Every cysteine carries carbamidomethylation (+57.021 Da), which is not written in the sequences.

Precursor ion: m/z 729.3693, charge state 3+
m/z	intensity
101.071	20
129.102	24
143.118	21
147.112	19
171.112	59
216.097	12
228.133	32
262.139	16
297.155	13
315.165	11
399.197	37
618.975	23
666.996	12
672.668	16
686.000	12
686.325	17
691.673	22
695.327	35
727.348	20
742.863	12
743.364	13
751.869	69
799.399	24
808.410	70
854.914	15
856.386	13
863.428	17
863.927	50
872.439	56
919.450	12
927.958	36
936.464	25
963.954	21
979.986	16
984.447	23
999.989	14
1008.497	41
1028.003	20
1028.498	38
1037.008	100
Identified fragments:
mz,ion
101.071,immonium Q
129.102,y1-H2O
143.118,a2
147.112,y1
171.112,b2
216.097,int SQ
228.133,b3
262.139,y2
297.155,b4-H2O
315.165,b4
399.197,y3
672.668,y17(3+)
686.325,y11-H2O(2+)
691.673,y18(3+)
695.327,y11(2+)
727.348,y6
742.863,y12-H2O(2+)
743.364,y12-H2O(2+) M+1
751.869,y12(2+)
799.399,y13-H2O(2+)
808.410,y13(2+)
856.386,y7
863.428,y14-H2O(2+)
863.927,y14-NH3(2+)
872.439,y14(2+)
927.958,y15-NH3(2+)
936.464,y15(2+)
979.986,y16(2+)
984.447,y8
999.989,y17-NH3(2+)
1008.497,y17(2+)
1028.003,y18-H2O(2+)
1028.498,y18-NH3(2+)
1037.008,y18(2+)
Ranking: {"LGGSQQLLNYKQEGRDHDK": "confident"}
Modified residues: none
Theoretical neutral mass: 2185.0876 Da
Precursor error: -0.7 ppm
Order not shown by the fragments: N9-K11, G14-D16

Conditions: Sample species: Homo sapiens. Sample conditions: material: ejaculated spermatozoa. Fragmentation = HCD.